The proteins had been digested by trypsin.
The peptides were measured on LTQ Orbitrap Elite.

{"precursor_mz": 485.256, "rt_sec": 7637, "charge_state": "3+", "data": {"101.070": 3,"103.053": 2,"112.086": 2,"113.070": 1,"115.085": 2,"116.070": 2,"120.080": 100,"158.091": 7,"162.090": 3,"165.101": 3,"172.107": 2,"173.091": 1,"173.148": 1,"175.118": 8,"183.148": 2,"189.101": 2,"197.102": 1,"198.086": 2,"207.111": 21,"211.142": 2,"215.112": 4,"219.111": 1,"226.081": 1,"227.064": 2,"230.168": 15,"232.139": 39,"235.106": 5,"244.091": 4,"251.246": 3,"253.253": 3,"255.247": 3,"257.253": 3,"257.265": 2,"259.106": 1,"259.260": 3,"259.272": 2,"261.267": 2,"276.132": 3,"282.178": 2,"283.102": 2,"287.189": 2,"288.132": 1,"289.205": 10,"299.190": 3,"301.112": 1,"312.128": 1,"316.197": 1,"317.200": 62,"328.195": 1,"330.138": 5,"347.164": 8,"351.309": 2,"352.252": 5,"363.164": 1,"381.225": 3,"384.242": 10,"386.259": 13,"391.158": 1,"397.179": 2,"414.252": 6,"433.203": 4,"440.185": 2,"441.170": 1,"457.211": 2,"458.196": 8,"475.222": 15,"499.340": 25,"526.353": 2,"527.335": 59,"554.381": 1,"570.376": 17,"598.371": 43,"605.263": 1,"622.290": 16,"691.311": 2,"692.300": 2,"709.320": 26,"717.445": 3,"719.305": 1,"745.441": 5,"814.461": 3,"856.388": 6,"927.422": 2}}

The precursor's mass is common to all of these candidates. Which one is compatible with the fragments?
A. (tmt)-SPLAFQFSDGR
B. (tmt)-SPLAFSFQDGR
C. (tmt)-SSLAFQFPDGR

B ((tmt)-SPLAFSFQDGR).

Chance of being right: 99%
Assigned peaks:
m/z 101.070: imm. Q
m/z 112.086: imm. R-NH3
m/z 120.080: imm. F
m/z 158.091: y1-NH3
m/z 175.118: y1
m/z 183.148: internal PL-CO
m/z 207.111: internal FS-CO
m/z 211.142: internal PL
m/z 215.112: y2-NH3
m/z 219.111: internal AF
m/z 230.168: tag ion
m/z 232.139: y2
m/z 235.106: internal FS
m/z 244.091: internal QD
m/z 276.132: internal FQ
m/z 282.178: internal PLA
m/z 289.205: a1
m/z 301.112: internal QDG
m/z 317.200: b1
m/z 330.138: y3-NH3
m/z 347.164: y3
m/z 363.164: internal SFQ
m/z 386.259: a2
m/z 391.158: internal FQD
m/z 414.252: b2
m/z 457.211: y4-H2O
m/z 458.196: y4-NH3
m/z 475.222: y4
m/z 499.340: a3
m/z 527.335: b3
m/z 570.376: a4
m/z 598.371: b4
m/z 605.263: y5-NH3
m/z 622.290: y5
m/z 691.311: y6-H2O
m/z 692.300: y6-NH3
m/z 709.320: y6
m/z 717.445: a5
m/z 745.441: b5
m/z 814.461: b6-H2O
m/z 856.388: y7
m/z 927.422: y8